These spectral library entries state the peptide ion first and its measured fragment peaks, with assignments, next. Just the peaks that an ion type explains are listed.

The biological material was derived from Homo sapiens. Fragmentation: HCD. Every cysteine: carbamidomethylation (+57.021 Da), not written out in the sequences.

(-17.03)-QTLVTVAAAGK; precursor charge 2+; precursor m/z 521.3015
716.431/0.146 [y8];
617.363/1.000 [y7];
607.346/0.037 [b6-H2O];
599.352/0.035 [y7-H2O];
526.288/0.076 [b5];
516.315/0.344 [y6];
508.277/0.169 [b5-H2O];
425.239/0.055 [b4];
417.246/0.654 [y5];
397.246/0.129 [a4];
346.209/0.408 [y4];
343.198/0.209 [int TVAA];
326.171/0.174 [b3];
314.208/0.029 [int TLV];
313.187/0.034 [int VAAA];
308.161/0.319 [b3-H2O];
298.176/0.088 [a3];
296.197/0.064 [int TLV-H2O];
275.172/0.620 [y3];
272.161/0.272 [int TVA];
271.140/0.052 [int AAAG];
257.161/0.029 [y3-H2O];
254.150/0.054 [int TVA-H2O];
242.150/0.100 [int VAA];
214.119/0.046 [int AAA];
213.160/0.034 [int LV];
213.087/0.031 [b2];
204.135/0.530 [y2];
201.124/0.358 [int VT];
195.077/0.059 [b2-H2O];
187.108/0.033 [y2-NH3];
186.124/0.143 [y2-H2O];
185.165/0.190 [int LV-CO];
185.092/0.031 [a2];
183.113/0.090 [int VT-H2O];
173.129/0.242 [int VT-CO];
171.113/0.058 [int VA];
147.113/0.179 [y1];
143.082/0.081 [int AA];
130.087/0.076 [y1-NH3];
129.103/0.248 [y1-H2O]
Probability: 0.99

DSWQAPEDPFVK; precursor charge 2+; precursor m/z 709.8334
1030.525/0.034 [y9];
1013.496/0.090 [y9-NH3];
902.462/0.328 [y8];
831.426/0.614 [y7];
734.371/0.026 [y6];
685.321/0.091 [int PEDPFV];
605.329/0.097 [y5];
588.239/0.056 [b5];
586.251/0.116 [int PEDPF];
570.232/0.032 [b5-H2O];
517.204/0.031 [b4];
506.759/0.025 [y9-H2O++];
499.192/0.033 [b4-H2O];
490.303/0.916 [y4];
459.224/0.030 [int DPFV];
439.182/0.038 [int PEDP];
416.216/0.053 [y7++];
413.167/0.037 [int APED];
393.250/0.038 [y3];
389.146/0.063 [b3];
386.182/0.039 [int WQA];
371.135/0.285 [b3-H2O];
360.156/0.055 [int DPF];
344.197/0.141 [int PFV];
342.130/0.251 [int PED];
315.146/0.216 [int WQ];
274.119/0.048 [int SW];
256.109/0.026 [int SW-H2O];
246.182/0.135 [y2];
245.129/0.189 [int PF];
227.103/0.037 [int PE];
217.134/0.058 [int PF-CO];
203.066/0.050 [b2];
200.104/0.050 [int QA];
175.072/0.036 [a2];
172.108/0.037 [int QA-CO];
159.092/1.000 [Imm-W];
147.113/0.065 [y1];
130.086/0.039 [y1-NH3];
129.103/0.041 [y1-H2O];
120.081/0.033 [Imm-F]
Probability: 0.99

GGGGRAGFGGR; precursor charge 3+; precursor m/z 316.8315
446.231/0.097 [y10++];
417.720/1.000 [y9++];
409.206/0.177 [y9-NH3++];
389.209/0.981 [y8++];
380.696/0.135 [y8-NH3++];
360.698/0.688 [y7++];
352.185/0.049 [y7-NH3++];
310.826/0.052 [precursor-H2O+++];
289.162/0.210 [y3];
259.809/0.094 [y8+++];
215.114/0.084 [y2-NH3];
175.119/0.143 [y1];
172.072/0.099 [b3];
158.092/0.062 [y1-NH3];
120.081/0.129 [Imm-F];
115.050/0.758 [b2];
112.087/0.112 [Imm-R-NH3]
Probability: 0.99

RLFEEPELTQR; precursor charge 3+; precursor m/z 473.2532
901.440/0.233 [b7];
883.427/0.049 [b7-H2O];
873.450/0.065 [a7];
743.404/0.452 [y6];
725.397/0.042 [y6-H2O];
675.346/1.000 [b5];
658.325/0.054 [b5-NH3];
657.336/0.089 [b5-H2O];
647.352/0.503 [a5];
646.352/0.423 [y5];
628.341/0.192 [y5-H2O];
546.303/0.688 [b4];
529.277/0.046 [b4-NH3];
528.292/0.038 [b4-H2O];
517.309/0.779 [y4];
500.287/0.032 [y4-NH3];
499.299/0.060 [y4-H2O];
417.260/0.312 [b3];
404.225/0.510 [y3];
389.266/0.070 [a3];
387.198/0.030 [y3-NH3];
372.206/0.482 [y6++];
363.201/0.141 [y6-H2O++];
340.188/0.030 [int PEL];
303.178/0.093 [y2];
286.151/0.051 [y2-NH3];
270.192/0.083 [b2];
230.113/0.036 [int TQ];
227.103/0.234 [int EP];
215.139/0.041 [int LT];
199.108/0.154 [int EP-CO];
197.128/0.039 [int LT-H2O];
187.144/0.036 [int LT-CO];
175.119/0.165 [y1];
120.081/0.078 [Imm-F]
Probability: 0.99